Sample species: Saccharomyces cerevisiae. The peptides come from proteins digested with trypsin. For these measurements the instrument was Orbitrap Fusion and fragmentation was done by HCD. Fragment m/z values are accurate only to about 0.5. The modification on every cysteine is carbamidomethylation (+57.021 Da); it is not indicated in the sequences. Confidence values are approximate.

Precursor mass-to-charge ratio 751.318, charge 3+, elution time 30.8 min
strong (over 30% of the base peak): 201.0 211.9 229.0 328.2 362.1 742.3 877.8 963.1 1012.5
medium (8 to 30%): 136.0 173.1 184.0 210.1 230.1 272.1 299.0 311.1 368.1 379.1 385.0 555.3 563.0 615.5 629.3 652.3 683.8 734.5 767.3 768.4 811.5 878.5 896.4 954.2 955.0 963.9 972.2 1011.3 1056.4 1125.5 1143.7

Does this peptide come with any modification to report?
Yes, the peptide is modified: a heavy SILAC label on K21.

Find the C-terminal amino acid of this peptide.
That is lysine (K).

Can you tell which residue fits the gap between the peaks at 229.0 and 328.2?
The gap amounts to 99.2; the matching residue is valine (V) at residue mass 99.1.

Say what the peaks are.
y3 +SHK(+8.01) (379.1), y6 +GSE (652.3), y7 +D (767.3), y8 +E (896.4), y9 +D (1011.3), y10 +N (1125.5), y16²⁺ (877.8), y18²⁺ +GL (963.1), b2 +NN (229.0), b3 +V (328.2), y15-H2O²⁺ (811.5), b3-NH3 (311.1), b4-NH3 (368.1), b11-H2O²⁺ (555.3), b14-H2O²⁺ (734.5), a2 (201.0), y19²⁺ or b10 (1012.5)

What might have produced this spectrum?
NNVGLDGNDLDNDEDGSESHK(+8.01) [99%]

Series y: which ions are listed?
y3, y6, y7, y8, y9, y10, y16 and y18.

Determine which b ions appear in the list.
b2 and b3.